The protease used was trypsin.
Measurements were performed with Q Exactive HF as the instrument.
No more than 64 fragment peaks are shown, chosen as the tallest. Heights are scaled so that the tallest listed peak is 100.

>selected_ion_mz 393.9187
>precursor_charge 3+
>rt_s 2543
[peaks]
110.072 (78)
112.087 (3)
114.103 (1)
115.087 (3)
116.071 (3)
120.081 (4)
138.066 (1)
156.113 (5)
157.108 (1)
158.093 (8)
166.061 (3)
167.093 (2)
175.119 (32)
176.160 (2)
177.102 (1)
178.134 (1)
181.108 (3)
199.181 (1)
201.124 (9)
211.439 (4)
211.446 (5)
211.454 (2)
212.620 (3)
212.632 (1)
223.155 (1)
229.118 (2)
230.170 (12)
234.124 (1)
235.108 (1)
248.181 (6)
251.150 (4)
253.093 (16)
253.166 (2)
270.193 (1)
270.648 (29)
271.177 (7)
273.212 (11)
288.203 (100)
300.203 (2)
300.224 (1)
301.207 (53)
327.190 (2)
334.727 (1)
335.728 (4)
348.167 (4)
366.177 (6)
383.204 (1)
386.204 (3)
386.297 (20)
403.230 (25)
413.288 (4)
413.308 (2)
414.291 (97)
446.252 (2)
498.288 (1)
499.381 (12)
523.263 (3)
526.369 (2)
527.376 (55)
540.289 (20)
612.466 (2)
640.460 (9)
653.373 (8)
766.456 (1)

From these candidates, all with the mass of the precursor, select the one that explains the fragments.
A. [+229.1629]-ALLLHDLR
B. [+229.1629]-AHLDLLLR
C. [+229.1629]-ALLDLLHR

Option A, [+229.1629]-ALLLHDLR. Count the b and y ions that match: 12 for A, 3 for B and 7 for C.

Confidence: 0.99
Matched peaks:
m/z 110.072: H immonium
m/z 112.087: R-NH3 immonium
m/z 157.108: y1-H2O
m/z 158.093: y1-NH3
m/z 175.119: y1
m/z 201.124: int(DL-CO)
m/z 223.155: int(LH-CO)
m/z 229.118: int(DL)
m/z 230.170: tag ion
m/z 251.150: int(LH)
m/z 253.093: int(HD)
m/z 270.193: y2-H2O
m/z 270.648: y4 2+
m/z 271.177: y2-NH3
m/z 273.212: a1
m/z 288.203: y2
m/z 301.207: b1
m/z 327.190: y5 2+
m/z 366.177: int(LHD)
m/z 386.204: y3-NH3
m/z 386.297: a2
m/z 403.230: y3
m/z 414.291: b2
m/z 499.381: a3
m/z 523.263: y4-NH3
m/z 527.376: b3
m/z 540.289: y4
m/z 612.466: a4
m/z 640.460: b4
m/z 653.373: y5
m/z 766.456: y6